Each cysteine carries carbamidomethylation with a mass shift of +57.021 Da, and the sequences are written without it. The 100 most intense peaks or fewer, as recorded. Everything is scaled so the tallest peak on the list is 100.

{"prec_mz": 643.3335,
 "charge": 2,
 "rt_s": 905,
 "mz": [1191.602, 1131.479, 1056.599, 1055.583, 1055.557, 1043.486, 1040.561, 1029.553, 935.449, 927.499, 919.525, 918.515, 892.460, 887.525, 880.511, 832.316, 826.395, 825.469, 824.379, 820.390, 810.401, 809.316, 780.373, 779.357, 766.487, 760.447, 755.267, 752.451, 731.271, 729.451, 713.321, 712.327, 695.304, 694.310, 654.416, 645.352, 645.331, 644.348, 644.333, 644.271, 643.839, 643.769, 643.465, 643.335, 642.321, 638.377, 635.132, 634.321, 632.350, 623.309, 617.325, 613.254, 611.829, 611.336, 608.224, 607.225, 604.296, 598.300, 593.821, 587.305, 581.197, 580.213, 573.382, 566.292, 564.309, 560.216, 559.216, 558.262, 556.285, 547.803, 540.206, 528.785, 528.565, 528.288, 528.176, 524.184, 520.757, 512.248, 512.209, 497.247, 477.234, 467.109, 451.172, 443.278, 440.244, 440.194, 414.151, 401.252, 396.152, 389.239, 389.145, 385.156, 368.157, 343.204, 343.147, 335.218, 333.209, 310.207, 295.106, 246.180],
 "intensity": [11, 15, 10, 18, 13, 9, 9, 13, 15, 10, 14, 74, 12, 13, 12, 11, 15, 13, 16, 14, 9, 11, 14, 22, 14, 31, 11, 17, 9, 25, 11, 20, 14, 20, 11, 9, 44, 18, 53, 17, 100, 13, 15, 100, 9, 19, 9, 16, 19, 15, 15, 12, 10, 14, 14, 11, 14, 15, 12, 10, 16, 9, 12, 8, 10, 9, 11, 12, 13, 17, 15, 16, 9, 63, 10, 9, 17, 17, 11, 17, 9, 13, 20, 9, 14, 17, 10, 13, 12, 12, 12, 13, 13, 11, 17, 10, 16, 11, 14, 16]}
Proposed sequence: TEHGTSVLQSVK
Confidence in the match: near certain
Not ruled out: n/a
Modified residues: none
Formula: C54H92N16O20
Calculated mass: 1284.6674 Da
Explained intensity: 34%
Bond coverage: 7 of 11
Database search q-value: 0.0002
Precursor neutral mass: 1284.652 Da
Residues whose order the peaks leave open: T1-E2, G4-T5, L8-Q9, V11-K12
Labelled peaks: y2 +VK (246.18) | y3 +S (333.21) | y7 (760.45) | y9 +GT (918.52) | y10 +H (1055.58) | y10^2 (528.29) | b3 +TEH (368.16) | b6 +GTS (613.25) | b7 +V (712.33) | b9^2 +LQ (477.23) | b10^2 +S (520.76) | b7-H2O (694.31) | b9-H2O (935.45) | b10-NH3^2 (512.25) | prec-H2O^2 (634.32) | prec^2 (643.34) | y10^2+i (528.79) | prec^2+i (643.84) | y9+i (919.53)

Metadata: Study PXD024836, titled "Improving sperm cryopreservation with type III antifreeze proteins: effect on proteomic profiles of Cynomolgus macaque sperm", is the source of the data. The sample: organism: Macaca fascicularis; material: sperm. The proteins were cleaved with trypsin. For these measurements the instrument was timsTOF Pro.